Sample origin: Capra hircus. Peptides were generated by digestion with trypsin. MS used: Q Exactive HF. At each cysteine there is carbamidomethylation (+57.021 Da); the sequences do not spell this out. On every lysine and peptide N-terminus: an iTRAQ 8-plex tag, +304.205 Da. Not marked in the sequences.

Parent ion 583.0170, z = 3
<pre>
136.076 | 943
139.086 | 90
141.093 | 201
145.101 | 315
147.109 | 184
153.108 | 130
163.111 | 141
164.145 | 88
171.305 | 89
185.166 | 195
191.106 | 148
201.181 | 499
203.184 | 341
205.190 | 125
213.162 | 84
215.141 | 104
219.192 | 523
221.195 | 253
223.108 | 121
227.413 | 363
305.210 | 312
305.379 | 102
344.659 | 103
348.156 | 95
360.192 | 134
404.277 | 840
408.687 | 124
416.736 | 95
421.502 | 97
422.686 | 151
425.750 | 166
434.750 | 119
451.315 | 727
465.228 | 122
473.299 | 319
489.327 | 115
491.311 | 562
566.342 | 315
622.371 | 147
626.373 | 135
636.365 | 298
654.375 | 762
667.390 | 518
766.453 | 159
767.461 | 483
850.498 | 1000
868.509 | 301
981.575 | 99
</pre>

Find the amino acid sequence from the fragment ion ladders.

The precursor is at m/z 583.0170, its charge is 3+, and its neutral mass is 1746.029 Da.

We read the y series from the C-terminus, starting from water plus a proton (19.018):
y1 451.315: +432.297 = K(+304.21)
y2 566.342: +115.027 = D
y3 667.390: +101.048 = T
y4 766.453: +99.063 = V
Last y -> MH+ (whole peptide): 980.58 = an open gap

Take a proton (1.007) as the start and read the b series from the N-terminus:
b1 404.277: +403.270 = V with the terminal +304.21
b2 491.311: +87.034 = S
b3 654.375: +163.064 = Y
b4 767.461: +113.086 = L/I
b5 868.509: +101.048 = T
b6 981.575: +113.066 = L/I

The matching sequence is VSYLTLVTDK, which has a calculated mass of 1746.039 Da. The mass differences alone cannot distinguish L from I.

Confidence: almost certain
Fragment assignments:
mz,ion
136.08,immonium Y
305.21,cleaved tag
404.28,b1
451.32,y1
473.30,b2-H2O
491.31,b2
566.34,y2
626.37,a3
636.37,b3-H2O
654.38,b3
667.39,y3
766.45,y4
767.46,b4
850.50,b5-H2O
868.51,b5
981.58,b6